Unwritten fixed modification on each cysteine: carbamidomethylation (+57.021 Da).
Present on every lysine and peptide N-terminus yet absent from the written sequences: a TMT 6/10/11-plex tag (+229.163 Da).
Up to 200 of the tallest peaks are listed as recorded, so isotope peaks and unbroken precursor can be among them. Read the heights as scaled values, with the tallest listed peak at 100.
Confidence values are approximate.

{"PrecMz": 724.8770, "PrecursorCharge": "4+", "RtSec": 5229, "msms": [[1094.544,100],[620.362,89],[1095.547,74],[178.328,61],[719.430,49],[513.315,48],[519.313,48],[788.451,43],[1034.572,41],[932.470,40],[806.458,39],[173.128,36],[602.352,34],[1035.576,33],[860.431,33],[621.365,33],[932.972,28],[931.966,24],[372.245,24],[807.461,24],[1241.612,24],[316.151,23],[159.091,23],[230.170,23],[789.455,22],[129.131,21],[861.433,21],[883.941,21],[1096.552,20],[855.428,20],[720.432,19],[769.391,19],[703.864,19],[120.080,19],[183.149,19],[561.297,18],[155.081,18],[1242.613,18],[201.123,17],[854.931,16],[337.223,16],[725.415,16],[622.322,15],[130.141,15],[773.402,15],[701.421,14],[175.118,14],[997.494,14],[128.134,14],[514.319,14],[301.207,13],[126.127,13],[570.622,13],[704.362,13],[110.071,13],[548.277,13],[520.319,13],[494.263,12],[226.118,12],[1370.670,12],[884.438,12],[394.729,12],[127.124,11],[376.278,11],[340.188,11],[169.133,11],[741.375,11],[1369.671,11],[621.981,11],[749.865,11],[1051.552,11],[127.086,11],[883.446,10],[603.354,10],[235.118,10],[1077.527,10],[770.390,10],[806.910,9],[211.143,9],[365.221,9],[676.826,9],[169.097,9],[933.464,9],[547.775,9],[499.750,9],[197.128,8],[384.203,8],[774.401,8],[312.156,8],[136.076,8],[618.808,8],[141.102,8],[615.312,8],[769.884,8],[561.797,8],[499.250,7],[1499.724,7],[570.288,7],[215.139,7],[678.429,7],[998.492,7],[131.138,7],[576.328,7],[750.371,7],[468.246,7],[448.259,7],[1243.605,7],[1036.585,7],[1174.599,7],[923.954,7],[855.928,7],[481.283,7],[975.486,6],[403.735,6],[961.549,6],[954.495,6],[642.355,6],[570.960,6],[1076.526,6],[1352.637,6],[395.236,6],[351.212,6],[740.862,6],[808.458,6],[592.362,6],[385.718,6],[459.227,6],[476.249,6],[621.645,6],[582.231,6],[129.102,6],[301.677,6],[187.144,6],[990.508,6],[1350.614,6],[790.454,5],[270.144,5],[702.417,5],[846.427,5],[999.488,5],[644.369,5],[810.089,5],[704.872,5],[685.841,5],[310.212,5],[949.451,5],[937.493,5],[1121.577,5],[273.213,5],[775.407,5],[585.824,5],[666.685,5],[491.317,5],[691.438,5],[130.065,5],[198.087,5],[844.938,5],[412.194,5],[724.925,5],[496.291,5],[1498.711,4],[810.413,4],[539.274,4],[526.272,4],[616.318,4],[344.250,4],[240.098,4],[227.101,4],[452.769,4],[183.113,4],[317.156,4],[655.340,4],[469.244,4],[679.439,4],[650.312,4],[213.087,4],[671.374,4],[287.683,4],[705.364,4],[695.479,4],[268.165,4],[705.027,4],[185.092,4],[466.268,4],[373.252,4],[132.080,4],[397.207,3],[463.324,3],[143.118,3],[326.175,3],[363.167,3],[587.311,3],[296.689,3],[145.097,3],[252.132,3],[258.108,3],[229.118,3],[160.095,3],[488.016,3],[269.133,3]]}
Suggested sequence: AAFTVSLDPGPLEQFPHSMEPQLR
Chance of being right: 99%
Precursor error: -0.1 ppm
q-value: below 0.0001
Source protein: mRNA turnover protein 4 homolog (MRTO4, Q9UKD2)
Protein positions: 131-154
Measured neutral mass: 2895.479 Da
Peak annotations:
y1 +R: 175.12
y4 +PQL: 513.32
y5 +E: 642.36
y6 +M: 773.40
y7 +S: 860.43
y8 +H: 997.49
y8^2: 499.25
y9 +P: 1094.54
y9^2: 547.78
y10 +F: 1241.61
y11 +Q: 1369.67
y12 +E: 1498.71
y12^2: 749.87
y14^2 +PL: 854.93
y14^3: 570.29
y15^2 +G: 883.45
y16^2 +P: 931.97
y16^3: 621.65
b1 +A: 301.21
b2 +A: 372.25
b3 +F: 519.31
b4 +T: 620.36
b5 +V: 719.43
b6 +S: 806.46
b8 +LD: 1034.57
y4-NH3: 496.29
y9-H2O: 1076.53
y9-NH3: 1077.53
y11-NH3: 1352.64
y11-NH3^2: 676.83
y12-H2O^2: 740.86
b4-H2O: 602.35
b5-H2O: 701.42
b6-H2O: 788.45
a1: 273.21
a2: 344.25
a3: 491.32
a5: 691.44
internal-PG-CO: 127.09
internal-PG: 155.08
internal-TV-CO: 173.13
internal-TV-H2O: 183.11
internal-PL-CO: 183.15
internal-DP-CO: 185.09
internal-TV: 201.12
internal-PL: 211.14
internal-DP: 213.09
internal-PQ: 226.12
internal-EP: 227.10
internal-LD: 229.12
internal-PH: 235.12
internal-EQ-H2O: 240.10
internal-EQ: 258.11
internal-GPL: 268.17
internal-SLD: 316.15
internal-PLE: 340.19
internal-PGPL: 365.22
internal-GPLE: 397.21
internal-PLEQ: 468.25
internal-PGPLE: 494.26
internal-PHSME: 582.23
internal-PLEQF: 615.31
internal-PGPLEQ: 622.32
Imm-H: 110.07
Imm-F: 120.08
whole tag: 230.17
tag reporter: 126.13
tag reporter: 127.12
tag reporter: 128.13
tag reporter: 129.13
tag reporter: 130.14
tag reporter: 131.14
internal-SLD+i: 317.16
b2+i: 373.25
y8^2+i: 499.75
y4+i: 514.32
b3+i: 520.32
y14^3+i: 570.62
y14^3+2i: 570.96
b4-H2O+i: 603.35
internal-PLEQF+i: 616.32
b4+i: 621.37
y16^3+i: 621.98
b5+i: 720.43
y12^2+i: 750.37
y6+i: 774.40
y6+2i: 775.41
b6-H2O+i: 789.46
b6-H2O+2i: 790.45
b6+i: 807.46
b6+2i: 808.46
y14^2+i: 855.43
y14^2+2i: 855.93
y7+i: 861.43
y15^2+i: 883.94
y15^2+2i: 884.44
y16^2+i: 932.47
y16^2+2i: 932.97
y8+i: 998.49
y8+2i: 999.49
b8+i: 1035.58
b8+2i: 1036.59
y9+i: 1095.55
y9+2i: 1096.55
y10+i: 1242.61
y10+2i: 1243.61
y11+i: 1370.67
y12+i: 1499.72

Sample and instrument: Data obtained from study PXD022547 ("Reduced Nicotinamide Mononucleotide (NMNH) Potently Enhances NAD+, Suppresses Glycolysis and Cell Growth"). This sample is of Homo sapiens origin. Digestion protease: trypsin. Instrument = Orbitrap Fusion Lumos; fragmentation = HCD.